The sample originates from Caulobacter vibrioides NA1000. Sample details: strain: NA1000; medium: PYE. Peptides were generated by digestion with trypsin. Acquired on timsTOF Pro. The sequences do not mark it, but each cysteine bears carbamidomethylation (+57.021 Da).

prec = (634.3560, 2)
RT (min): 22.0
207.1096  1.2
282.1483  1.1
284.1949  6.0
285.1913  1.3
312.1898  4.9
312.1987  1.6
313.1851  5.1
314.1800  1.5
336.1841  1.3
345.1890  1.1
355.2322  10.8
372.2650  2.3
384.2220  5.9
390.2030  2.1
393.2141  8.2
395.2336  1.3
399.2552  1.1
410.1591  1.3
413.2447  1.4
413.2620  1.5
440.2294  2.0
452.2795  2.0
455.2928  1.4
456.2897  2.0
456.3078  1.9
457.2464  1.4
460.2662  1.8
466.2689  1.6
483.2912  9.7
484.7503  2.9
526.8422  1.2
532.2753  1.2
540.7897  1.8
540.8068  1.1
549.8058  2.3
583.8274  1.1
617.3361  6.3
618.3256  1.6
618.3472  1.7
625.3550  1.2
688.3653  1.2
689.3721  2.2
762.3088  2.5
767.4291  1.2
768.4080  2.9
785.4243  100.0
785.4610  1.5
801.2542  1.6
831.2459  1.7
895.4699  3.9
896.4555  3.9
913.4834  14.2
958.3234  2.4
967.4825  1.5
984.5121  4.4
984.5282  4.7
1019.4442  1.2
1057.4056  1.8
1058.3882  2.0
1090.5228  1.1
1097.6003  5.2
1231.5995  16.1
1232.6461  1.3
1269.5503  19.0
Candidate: AVLAQPAGTVQGR (99%)
PTMs: none
Formula: C54H94N18O17
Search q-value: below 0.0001
From protein: Phosphoenolpyruvate carboxylase (ppc, Q9A871)
Protein positions: 627-639
Order not fixed by the main ion series: A1-V2, G8-R13
Fragment assignments:
y8 785.42
y9 913.48
b4 355.23
b5 483.29
y8++ 393.21
y6 617.34
b3 284.19
y11 1097.60
int(LAQ) 313.19
y10 984.53
y9-H2O 895.47
y9-NH3 896.46
y8-NH3 768.41
y11-NH3++ 540.79
b5-NH3 466.27
y10-NH3 967.48
a5 455.29
y9++ 457.25
precursor-H2O++ 625.36
y7 688.37